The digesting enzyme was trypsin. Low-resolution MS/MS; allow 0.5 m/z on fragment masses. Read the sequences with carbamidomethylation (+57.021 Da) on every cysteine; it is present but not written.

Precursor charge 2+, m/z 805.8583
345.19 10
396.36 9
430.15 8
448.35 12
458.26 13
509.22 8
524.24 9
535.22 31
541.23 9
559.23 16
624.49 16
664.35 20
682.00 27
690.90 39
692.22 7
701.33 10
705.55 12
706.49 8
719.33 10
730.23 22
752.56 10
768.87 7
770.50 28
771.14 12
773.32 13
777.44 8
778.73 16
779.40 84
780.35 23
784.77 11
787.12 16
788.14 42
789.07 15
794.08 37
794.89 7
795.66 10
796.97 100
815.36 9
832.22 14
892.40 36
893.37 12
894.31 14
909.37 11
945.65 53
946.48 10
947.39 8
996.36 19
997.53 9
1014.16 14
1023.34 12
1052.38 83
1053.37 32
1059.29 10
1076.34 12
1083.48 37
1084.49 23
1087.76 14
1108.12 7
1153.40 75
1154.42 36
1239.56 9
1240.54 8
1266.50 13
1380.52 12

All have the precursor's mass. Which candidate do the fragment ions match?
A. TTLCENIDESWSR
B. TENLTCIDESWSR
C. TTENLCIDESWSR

TENLTCIDESWSR, listed as B.

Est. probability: 0.99
Labelled peaks:
- 345.19: b(3)
- 448.35: y(3)
- 458.26: b(4)
- 535.22: y(4)
- 541.23: b(5)-18
- 559.23: b(5)
- 664.35: y(5)
- 690.90: y(11)^2
- 701.33: b(6)-18
- 719.33: b(6)
- 779.40: y(6)
- 780.35: y(6)+i
- 796.97: prec-18^2
- 815.36: b(7)-17
- 832.22: b(7)
- 892.40: y(7)
- 893.37: y(7)+i
- 947.39: b(8)
- 1052.38: y(8)
- 1053.37: y(8)+i
- 1076.34: b(9)
- 1153.40: y(9)
- 1154.42: y(9)+i
- 1266.50: y(10)
- 1380.52: y(11)